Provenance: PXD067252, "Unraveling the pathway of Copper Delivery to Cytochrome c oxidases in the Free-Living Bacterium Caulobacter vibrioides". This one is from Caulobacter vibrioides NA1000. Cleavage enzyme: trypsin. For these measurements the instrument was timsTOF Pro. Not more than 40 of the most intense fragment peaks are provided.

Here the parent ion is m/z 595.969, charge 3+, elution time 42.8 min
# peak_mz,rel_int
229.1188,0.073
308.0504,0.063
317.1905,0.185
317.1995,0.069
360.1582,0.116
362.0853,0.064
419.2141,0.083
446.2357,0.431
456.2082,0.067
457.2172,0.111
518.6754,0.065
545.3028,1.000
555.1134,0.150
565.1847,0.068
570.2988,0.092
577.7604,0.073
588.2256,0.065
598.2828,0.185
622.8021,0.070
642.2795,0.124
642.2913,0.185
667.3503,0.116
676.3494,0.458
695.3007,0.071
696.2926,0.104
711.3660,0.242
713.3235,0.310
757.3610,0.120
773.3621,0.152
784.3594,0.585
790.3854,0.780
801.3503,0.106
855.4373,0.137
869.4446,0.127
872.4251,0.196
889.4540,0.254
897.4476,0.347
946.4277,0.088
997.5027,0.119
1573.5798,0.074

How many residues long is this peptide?
16 amino acid residues.

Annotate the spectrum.
229.1188 -> internal VE, 317.1905 -> y3, 360.1582 -> internal MVE, 446.2357 -> y4, 456.2082 -> internal PETQ, 545.3028 -> y5, 598.2828 -> internal PETQAA, 642.2913 -> b5, 676.3494 -> y6, 696.2926 -> b6-NH3, 713.3235 -> b6, 773.3621 -> y7-NH3, 784.3594 -> b7, 790.3854 -> y7, 869.4446 -> a8, 872.4251 -> y8-NH3, 889.4540 -> y8, 897.4476 -> b8

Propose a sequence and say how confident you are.
1) WPETQAAIVNMVEAAR, 99%

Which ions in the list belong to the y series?
y3, y4, y5, y6, y7 and y8.